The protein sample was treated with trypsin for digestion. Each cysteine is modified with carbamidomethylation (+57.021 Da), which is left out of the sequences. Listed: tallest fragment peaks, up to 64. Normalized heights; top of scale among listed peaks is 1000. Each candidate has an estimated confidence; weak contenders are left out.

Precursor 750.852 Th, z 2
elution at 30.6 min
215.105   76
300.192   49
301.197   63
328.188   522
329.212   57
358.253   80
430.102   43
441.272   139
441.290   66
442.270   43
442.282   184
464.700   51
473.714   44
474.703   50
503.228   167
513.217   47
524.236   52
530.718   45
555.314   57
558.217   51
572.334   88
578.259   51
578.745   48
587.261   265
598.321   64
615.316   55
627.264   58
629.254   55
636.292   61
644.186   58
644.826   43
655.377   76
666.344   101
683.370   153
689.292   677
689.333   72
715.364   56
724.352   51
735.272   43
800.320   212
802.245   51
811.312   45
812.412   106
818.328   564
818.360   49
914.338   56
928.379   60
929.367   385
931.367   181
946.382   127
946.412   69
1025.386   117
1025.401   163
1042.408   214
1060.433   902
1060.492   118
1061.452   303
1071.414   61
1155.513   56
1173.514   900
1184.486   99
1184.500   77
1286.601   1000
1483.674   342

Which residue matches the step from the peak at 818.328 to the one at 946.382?
Delta = 128.054; match: glutamine (Q) (residue mass 128.059).

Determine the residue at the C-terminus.
Lysine, i.e. K.

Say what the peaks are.
y3 +Y[Phospho]IK: 503.228
y5 +GE: 689.292
y6 +E: 818.328
y7 +Q: 946.382
y8 +N: 1060.433
y8^2: 530.718
y9 +I: 1173.514
y9^2: 587.261
y10 +I: 1286.601
b2 +DV: 215.105
b3 +I: 328.188
b4 +I: 441.272
b5 +N: 555.314
b6 +Q: 683.370
b7 +E: 812.412
y6-H2O: 800.320
y7-H2O: 928.379
y7-NH3: 929.367
y7-H2O^2: 464.700
y8-H2O: 1042.408
y9-H2O: 1155.513
y9-H2O^2: 578.259
y9-NH3^2: 578.745
b6-NH3: 666.344
a3: 300.192
a6: 655.377
internal-GEY[Phospho]: 430.102

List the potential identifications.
{"DVIINQEGEY[Phospho]IK": 0.99}